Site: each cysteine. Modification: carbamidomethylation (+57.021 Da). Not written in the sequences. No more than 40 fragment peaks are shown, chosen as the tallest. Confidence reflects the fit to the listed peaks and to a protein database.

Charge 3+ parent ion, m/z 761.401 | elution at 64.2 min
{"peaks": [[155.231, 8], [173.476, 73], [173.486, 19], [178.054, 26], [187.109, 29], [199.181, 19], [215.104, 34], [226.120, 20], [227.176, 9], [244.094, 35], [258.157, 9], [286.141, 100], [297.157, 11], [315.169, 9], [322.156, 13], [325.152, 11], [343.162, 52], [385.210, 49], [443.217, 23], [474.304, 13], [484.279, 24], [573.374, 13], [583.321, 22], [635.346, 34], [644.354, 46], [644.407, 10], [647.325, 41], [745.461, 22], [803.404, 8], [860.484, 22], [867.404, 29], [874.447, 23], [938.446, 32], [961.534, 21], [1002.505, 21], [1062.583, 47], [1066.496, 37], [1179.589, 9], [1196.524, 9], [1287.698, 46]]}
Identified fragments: 474.30 -> y(4); 573.37 -> y(5) +V; 644.41 -> y(6) +A; 745.46 -> y(7) +T; 860.48 -> y(8) +D; 961.53 -> y(9) +T; 1062.58 -> y(10) +T; 1287.70 -> y(12) +PQ; 644.35 -> y(12)^2+; 215.10 -> b(2) +DV; 286.14 -> b(3) +A; 385.21 -> b(4) +V; 484.28 -> b(5) +V; 635.35 -> y(12)-H2O^2+; 187.11 -> a(2); 226.12 -> internal PQ; 297.16 -> internal APQ; 443.22 -> internal VVED
Peptide: DVAVVVEDPAPQTTDTAVTVVR, confident, 99%
Modified residues: none
Theoretical neutral mass: 2281.1802 Da
Share of listed intensity explained: 52%
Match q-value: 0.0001
Source protein: DUF4139 domain-containing protein (DVU_0631, Q72EE7)
Position in protein: 455-476
Taxon: Nitratidesulfovibrio vulgaris
Measured neutral mass: 2281.181 Da
Order not fixed by the main ion series: D1-V2, V6-A10, P11-Q12, T19-R22
Likely co-fragmented peptide: ENVIQAGYPLDM(ox)R (2+, m/z 761.37): 244.09 -> b(2); 322.16 -> y(2); 343.16 -> b(3); 647.33 -> y(5); 867.40 -> y(7); 938.45 -> y(8); 1066.50 -> y(9); 1179.59 -> y(10)

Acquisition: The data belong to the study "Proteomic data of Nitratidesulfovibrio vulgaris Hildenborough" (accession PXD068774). Sample origin: Nitratidesulfovibrio vulgaris str. Hildenborough. The enzyme used for digestion was trypsin. Fragmentation: HCD; instrument: Orbitrap Fusion.